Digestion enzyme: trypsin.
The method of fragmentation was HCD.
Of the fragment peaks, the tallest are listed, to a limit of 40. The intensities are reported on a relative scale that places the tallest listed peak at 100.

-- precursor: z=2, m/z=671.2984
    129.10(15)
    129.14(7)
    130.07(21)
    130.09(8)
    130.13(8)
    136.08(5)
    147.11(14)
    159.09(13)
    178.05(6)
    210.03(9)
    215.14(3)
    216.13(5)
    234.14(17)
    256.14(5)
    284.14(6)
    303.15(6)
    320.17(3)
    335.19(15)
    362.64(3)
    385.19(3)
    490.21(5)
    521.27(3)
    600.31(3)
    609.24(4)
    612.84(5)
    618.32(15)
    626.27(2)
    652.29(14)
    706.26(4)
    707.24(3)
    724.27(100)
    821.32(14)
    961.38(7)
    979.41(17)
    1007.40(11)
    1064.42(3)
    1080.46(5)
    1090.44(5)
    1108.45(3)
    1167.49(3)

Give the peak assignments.
147.11: y(1) +K, 234.14: y(2) +S, 335.19: y(3) +T, 521.27: y(4) +W, 618.32: y(5) +P, 320.17: b(2) +YR, 609.24: b(4) +EC[Carbamidomethyl], 724.27: b(5) +D, 362.64: b(5)(2+), 821.32: b(6) +P, 1007.40: b(7) +W, 1108.45: b(8) +T, 129.10: y(1)-18, 130.09: y(1)-17, 216.13: y(2)-18, 600.31: y(5)-18, 303.15: b(2)-17, 706.26: b(5)-18, 707.24: b(5)-17, 1090.44: b(8)-18, 979.41: a(7), 1080.46: a(8), 256.14: int(PW-28), 284.14: int(PW), 385.19: int(PWT), 136.08: imm. Y, 159.09: imm. W

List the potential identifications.
YREC[Carbamidomethyl]DPWTSK
Confidence: 99%
Other possibilities: none

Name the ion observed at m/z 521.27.
Ion y(4) is the peak at m/z 521.27: the last 4 residues (WTSK), charge 1+.

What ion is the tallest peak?
That's b(5) at m/z 724.27, in other words the first 5 residues (YRECD), charge 1+.

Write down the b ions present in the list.
b2, b4, b5, b6, b7 and b8.

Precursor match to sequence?
The calculated m/z is 671.2982, so the error is +0.2 ppm.